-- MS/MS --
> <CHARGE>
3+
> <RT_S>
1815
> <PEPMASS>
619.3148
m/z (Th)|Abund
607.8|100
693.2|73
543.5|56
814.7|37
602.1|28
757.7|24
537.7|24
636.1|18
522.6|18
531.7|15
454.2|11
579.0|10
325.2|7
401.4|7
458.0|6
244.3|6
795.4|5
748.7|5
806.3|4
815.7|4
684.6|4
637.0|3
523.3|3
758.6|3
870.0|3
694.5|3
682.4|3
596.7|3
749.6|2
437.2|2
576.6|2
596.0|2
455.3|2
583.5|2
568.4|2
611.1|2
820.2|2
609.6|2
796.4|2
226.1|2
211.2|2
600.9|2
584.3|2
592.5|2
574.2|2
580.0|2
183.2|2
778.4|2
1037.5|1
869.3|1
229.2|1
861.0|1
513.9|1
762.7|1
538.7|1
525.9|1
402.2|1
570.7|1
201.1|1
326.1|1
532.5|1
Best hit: EVNENNIEIYVHNLR (99%)
Modified residues: none
Chemical formula: C80H126N24O27
Error: +0.1 ppm
Share of listed intensity explained: 57%
Cleavages seen: 8 of 14
Protein: Stage 0 sporulation protein A homolog (B2M23_15580, A0A0U2MG66)
Residues: 185-199
Measured neutral mass: 1854.923 Da
Ion assignments:
325.2,b3-H2O
401.4,y6++
454.2,b4-H2O
455.3,b4-H2O isotope
458.0,y7++
522.6,y8++
537.7,y13-H2O+++ or y13-NH3+++
543.5,y13+++
568.4,b5-H2O
579.0,y9++
636.1,y10++
682.4,b6-H2O
693.2,y11++
757.7,y12++
795.4,b7-H2O
796.4,b7-H2O isotope
814.7,y13++

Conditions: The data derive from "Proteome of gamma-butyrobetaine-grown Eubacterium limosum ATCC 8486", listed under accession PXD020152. The sample comes from Eubacterium limosum. Proteome of Eubacterium limosum grown on gamma-butyrobetaine to identify enzymes for its demethylation. Four biological replicate cultures were analyzed; comparison to lactate-grown cells comes from earlier datasets. Cells lysed (RIPA, urea/thiourea), TCA precipitated, reduced, alkylated, trypsin digested; online 2D LC (high-pH C18 in 8 fractions, then low-pH C18) on Orbitrap Fusion, data-dependent MS/MS. Experimental condition: strain: ATCC 8486; genome: CP019962.1; material: cells; treatment: gamma-butyrobetaine as growth substrate; dose: 50 mM; medium: defined anaerobic low salt medium. Protease: trypsin. Mass spectrometer used: Orbitrap Fusion. Fragments were measured at unit resolution, so match them within 0.5 m/z.